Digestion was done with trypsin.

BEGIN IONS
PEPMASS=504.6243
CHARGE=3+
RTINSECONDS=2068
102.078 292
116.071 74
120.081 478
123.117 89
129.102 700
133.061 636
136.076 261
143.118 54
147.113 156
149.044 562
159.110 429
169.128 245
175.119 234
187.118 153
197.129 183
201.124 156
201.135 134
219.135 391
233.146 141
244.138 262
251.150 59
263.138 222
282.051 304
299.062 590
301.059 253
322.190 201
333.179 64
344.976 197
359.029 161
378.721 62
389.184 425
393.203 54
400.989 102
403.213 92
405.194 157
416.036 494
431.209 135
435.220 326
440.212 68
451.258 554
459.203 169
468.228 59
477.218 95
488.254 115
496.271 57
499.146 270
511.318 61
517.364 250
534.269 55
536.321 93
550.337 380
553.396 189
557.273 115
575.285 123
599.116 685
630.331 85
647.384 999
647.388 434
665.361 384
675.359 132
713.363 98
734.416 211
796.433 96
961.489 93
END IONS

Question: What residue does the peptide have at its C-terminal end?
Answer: R, that is, arginine.

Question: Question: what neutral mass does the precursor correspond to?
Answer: Neutral mass: 1510.851 Da; formula: (m/z − 1.00728) × 3.

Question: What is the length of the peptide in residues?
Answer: 13 amino acid residues.

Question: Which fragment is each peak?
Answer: 175.119: y1 +R, 451.258: y3 +IY, 550.337: y4 +V, 647.388: y5 +P, 734.416: y6 +S, 322.190: b3 +IAH, 536.321: b5 +LT, 665.361: b6 +E, 333.179: b6²⁺, 136.076: Imm-Y

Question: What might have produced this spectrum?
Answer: IAHLTEISPVIYR
Assignment confidence: 99%
Close rivals: -

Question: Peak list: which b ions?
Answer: b3, b5 and b6.

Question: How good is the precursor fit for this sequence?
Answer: The calculated m/z is 504.6242, so the error is +0.2 ppm.